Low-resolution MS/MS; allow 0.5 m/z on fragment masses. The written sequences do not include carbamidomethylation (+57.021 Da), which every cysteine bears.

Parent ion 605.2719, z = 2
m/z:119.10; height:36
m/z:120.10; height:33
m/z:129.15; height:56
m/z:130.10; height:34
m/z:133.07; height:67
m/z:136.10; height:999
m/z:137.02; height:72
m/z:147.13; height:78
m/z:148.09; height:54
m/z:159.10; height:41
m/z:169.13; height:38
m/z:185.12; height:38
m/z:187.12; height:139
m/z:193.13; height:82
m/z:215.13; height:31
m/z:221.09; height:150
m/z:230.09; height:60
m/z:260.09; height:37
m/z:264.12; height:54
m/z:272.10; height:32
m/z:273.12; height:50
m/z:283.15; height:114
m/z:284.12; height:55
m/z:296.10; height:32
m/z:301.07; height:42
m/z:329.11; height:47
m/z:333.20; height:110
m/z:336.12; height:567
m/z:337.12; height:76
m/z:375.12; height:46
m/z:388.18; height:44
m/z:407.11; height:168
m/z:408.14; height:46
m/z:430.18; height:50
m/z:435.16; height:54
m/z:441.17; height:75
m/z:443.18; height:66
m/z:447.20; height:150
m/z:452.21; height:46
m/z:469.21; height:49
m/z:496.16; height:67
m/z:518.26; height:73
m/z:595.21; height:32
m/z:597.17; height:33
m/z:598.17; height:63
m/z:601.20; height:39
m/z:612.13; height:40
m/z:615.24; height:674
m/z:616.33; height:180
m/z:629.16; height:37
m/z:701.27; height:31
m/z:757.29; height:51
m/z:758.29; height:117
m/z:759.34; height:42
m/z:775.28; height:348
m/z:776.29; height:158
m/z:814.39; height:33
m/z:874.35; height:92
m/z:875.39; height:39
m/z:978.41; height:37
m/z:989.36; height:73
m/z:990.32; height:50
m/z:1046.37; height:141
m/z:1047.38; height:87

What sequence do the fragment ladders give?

With a charge of 2+, the precursor at m/z 605.2719 amounts to 1208.529 Da as a neutral molecule.

y ladder, starting at 19.018 for water plus a proton, read from the C-terminus:
y1 147.13: +128.11 = K/Q
y2 333.20: +186.07 = W
y3 447.20: +114.00 = N
y4 518.26: +71.06 = A
y5 615.24: +96.98 = P
y6 775.28: +160.04 = C(+57.02)
y7 874.35: +99.07 = V
y8 989.36: +115.01 = D
What is left from the last y ion to MH+: 220.18 = a gap (could be G + Y, in either order)

Reading the b ions from the N-terminus, with a proton (1.007) as the start:
b2 221.09: +220.08 = a gap (could be G + Y, in either order)
b3 336.12: +115.03 = D
b4 435.16: +99.04 = V
b5 595.21: +160.05 = C(+57.02)

Partial sequence: <220.08>DVCPANW(K/Q).

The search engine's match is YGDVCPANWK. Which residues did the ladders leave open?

The gap of 220.08 is YG, calculated 220.085.
Total: 1208.528 Da calculated, 1208.529 Da from the precursor.

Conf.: 99%
Interpreted peaks:
m/z 129.15: y1-H2O
m/z 147.13: y1
m/z 159.10: immonium W
m/z 193.13: a2
m/z 221.09: b2
m/z 333.20: y2
m/z 336.12: b3
m/z 388.18: y6^2+
m/z 407.11: a4
m/z 430.18: y3-NH3
m/z 435.16: b4
m/z 447.20: y3
m/z 518.26: y4
m/z 595.21: b5
m/z 598.17: y5-NH3
m/z 615.24: y5
m/z 616.33: y5 iso1
m/z 757.29: y6-H2O
m/z 758.29: y6-NH3
m/z 759.34: y6-NH3 iso1
m/z 775.28: y6
m/z 776.29: y6 iso1
m/z 874.35: y7
m/z 875.39: y7 iso1
m/z 989.36: y8
m/z 990.32: y8 iso1
m/z 1046.37: y9 or b9-NH3